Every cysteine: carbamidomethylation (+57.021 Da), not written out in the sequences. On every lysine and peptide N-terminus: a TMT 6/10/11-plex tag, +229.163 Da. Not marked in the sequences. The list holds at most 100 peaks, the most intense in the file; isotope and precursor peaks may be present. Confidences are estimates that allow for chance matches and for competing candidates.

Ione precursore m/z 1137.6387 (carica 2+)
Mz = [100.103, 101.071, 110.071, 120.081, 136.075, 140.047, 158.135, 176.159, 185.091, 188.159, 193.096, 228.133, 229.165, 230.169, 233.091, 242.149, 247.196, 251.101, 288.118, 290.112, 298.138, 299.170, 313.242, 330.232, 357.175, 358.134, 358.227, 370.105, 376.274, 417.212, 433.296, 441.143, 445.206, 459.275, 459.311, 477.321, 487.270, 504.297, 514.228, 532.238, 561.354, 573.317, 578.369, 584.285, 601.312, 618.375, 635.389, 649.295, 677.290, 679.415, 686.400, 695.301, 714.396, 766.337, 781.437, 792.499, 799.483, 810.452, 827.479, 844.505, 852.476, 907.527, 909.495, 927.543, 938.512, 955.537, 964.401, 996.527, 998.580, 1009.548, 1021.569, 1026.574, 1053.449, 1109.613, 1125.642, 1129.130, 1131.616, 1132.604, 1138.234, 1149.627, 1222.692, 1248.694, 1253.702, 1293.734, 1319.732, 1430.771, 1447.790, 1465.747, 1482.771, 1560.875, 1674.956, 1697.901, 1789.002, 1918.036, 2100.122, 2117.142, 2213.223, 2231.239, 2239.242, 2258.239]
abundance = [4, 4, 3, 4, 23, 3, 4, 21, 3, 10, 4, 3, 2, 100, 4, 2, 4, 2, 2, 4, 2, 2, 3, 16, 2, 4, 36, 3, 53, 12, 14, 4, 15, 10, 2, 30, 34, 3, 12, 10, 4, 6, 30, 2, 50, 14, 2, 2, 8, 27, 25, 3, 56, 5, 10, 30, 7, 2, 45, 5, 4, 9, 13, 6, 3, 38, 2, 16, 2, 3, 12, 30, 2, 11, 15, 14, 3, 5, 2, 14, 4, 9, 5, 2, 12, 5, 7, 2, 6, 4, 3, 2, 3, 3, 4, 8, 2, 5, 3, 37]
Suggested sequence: QENLLQAVQNDLTTTK (very strong)
Modified residues: only the fixed ones | Molecular formula: C92[13C]8H170N24[15N]2O33 | Matched intensity: 69% | Bond coverage: 15 of 15 | Protein: Uncharacterized protein (NEMVEDRAFT_v1g243181, A7S6D7) | Protein positions: 27-42
Assignments:
y1+ 376.274
y2+ 477.321
y3+ 578.369
y4+ 679.415
y5+ 792.499
y6+ 907.527
y7+ 1021.569
y8+ 1149.627
y9+ 1248.694
y10+ 1319.732
y11+ 1447.790
y12+ 1560.875
b1+ 358.227
b2+ 487.270
b3+ 601.312
b4+ 714.396
b5+ 827.479
b6+ 955.537
b7+ 1026.574
b8+ 1125.642
b9+ 1253.702
b11+ 1482.771
y2-H2O+ 459.311
y8-H2O+ 1131.616
y8-NH3+ 1132.604
y11-NH3+ 1430.771
b3-NH3+ 584.285
b5-NH3+ 810.452
b6-NH3+ 938.512
b7-NH3+ 1009.548
b11-NH3+ 1465.747
a1+ 330.232
a2+ 459.275
a3+ 573.317
a4+ 686.400
a5+ 799.483
a6+ 927.543
a7+ 998.580
precursor-NH3++ 1129.130
NL internal 228.133
LQ internal 242.149
QAV internal 299.170
ENL internal 357.175
QND internal 358.134
immonium Q 101.071
cleaved tag 230.169

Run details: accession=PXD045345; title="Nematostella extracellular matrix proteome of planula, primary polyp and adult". This sample is of Nematostella vectensis origin. Proteins were proteolysed with trypsin. Spectrometer: Q Exactive.